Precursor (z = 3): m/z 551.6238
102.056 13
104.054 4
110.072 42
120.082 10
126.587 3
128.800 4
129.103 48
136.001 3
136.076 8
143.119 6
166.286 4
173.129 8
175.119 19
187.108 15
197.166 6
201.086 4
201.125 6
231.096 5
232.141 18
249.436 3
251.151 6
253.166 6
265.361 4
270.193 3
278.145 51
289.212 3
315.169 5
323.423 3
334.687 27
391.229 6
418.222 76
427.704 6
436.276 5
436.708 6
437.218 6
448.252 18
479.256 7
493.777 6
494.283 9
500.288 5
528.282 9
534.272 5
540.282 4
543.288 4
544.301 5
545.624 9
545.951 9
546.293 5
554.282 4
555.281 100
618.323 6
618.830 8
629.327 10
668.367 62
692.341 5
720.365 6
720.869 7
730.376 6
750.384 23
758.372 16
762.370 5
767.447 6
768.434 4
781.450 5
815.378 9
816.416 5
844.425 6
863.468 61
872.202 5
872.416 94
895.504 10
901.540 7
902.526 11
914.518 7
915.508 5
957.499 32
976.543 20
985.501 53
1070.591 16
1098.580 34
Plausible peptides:
#1 IREETEGGILHWGR 0.99
Intensity explained: 68% | Cleavages seen: 10 of 13 | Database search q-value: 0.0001 | Protein: DUF1156 domain-containing protein (GFC01_12360, A0A6N7ISJ9) | Neutral mass: 1651.850 Da | Order taken from the database: I1-R2
Annotated peaks:
- E immonium, 102.056
- H immonium, 110.072
- y(1), 175.119
- internal ET, 231.096
- y(2), 232.141
- internal LH, 251.151
- b(2)-17, 253.166
- b(2), 270.193
- y(4)^2, 278.145
- b(5)^2, 315.169
- y(5)^2, 334.687
- y(6)^2, 391.229
- y(3), 418.222
- b(8)-18^2, 427.704
- b(8)^2, 436.708
- y(8)^2, 448.252
- a(4), 500.288
- b(4), 528.282
- precursor-18^3, 545.624
- precursor-17^3, 545.951
- y(4), 555.281
- b(11)^2, 618.323
- b(11)^2 13C, 618.830
- b(5), 629.327
- y(5), 668.367
- y(12)^2, 692.341
- a(6), 730.376
- b(6), 758.372
- y(6), 781.450
- a(8), 844.425
- b(8), 872.416
- y(8), 895.504
- a(9), 957.499
- b(9), 985.501
- a(10), 1070.591
- b(10), 1098.580

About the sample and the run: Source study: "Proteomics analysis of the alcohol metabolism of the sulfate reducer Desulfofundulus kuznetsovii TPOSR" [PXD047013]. Taxonomy: Desulfofundulus sp. TPOSR. Recorded for this sample: strain: TPOSR (DSM 110707); genome: GCF_011393055.1; material: cells; treatment: lactate (20 mM) as electron donor; time: mid-exponential phase. The digesting enzyme was trypsin. The peptide ions were fragmented by HCD; the mass spectrometer was Orbitrap Exploris 480.